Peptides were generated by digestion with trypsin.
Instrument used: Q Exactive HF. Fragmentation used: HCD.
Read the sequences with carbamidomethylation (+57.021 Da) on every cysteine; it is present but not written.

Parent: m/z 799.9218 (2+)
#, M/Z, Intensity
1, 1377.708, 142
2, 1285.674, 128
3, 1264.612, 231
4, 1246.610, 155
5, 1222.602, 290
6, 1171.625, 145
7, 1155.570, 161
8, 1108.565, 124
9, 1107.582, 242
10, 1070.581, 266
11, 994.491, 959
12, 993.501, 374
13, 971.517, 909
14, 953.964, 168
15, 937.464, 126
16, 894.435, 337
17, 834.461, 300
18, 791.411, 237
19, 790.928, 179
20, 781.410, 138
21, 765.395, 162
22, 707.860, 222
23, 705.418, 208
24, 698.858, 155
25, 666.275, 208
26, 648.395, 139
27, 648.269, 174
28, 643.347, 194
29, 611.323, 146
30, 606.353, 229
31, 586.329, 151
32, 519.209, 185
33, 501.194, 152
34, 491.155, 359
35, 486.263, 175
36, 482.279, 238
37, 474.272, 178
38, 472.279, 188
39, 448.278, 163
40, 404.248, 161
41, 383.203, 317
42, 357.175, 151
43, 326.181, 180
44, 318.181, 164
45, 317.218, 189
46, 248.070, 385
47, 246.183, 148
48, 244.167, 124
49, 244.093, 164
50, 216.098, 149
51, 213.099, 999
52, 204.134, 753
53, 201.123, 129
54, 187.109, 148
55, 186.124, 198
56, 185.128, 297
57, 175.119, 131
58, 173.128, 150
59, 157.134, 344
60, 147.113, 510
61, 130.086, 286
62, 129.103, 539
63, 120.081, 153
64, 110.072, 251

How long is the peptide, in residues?
The peptide is 15 residues long.

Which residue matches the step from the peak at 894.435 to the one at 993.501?
The peaks are 99.066 apart, matching valine (V) with residue mass 99.068.

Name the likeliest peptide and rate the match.
ALENTVHEVTTSIGK
Conf.: 0.99
Not ruled out: none in contention

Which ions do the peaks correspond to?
{"imm. H": 110.072, "y1-H2O": 129.103, "y1-NH3": 130.086, "y1": 147.113, "a2": 157.134, "int(TV-CO)": 173.128, "b2": 185.128, "y2-H2O": 186.124, "y2-NH3": 187.109, "int(TV)": 201.123, "y2": 204.134, "int(NT)": 216.098, "int(EN)": 244.093, "y3": 317.218, "int(LEN)": 357.175, "b7(2+)": 383.203, "y4": 404.248, "y9(2+)": 486.263, "y11(2+)": 586.329, "y6": 606.353, "y12(2+)": 643.347, "y13-H2O(2+)": 698.858, "y7": 705.418, "y13(2+)": 707.860, "b7": 765.395, "precursor-H2O(2+)": 790.928, "precursor-NH3(2+)": 791.411, "y8": 834.461, "b8": 894.435, "y9": 971.517, "b9": 993.501, "y10": 1070.581, "y11": 1171.625, "b12-H2O": 1264.612, "y12": 1285.674, "b13-H2O": 1377.708}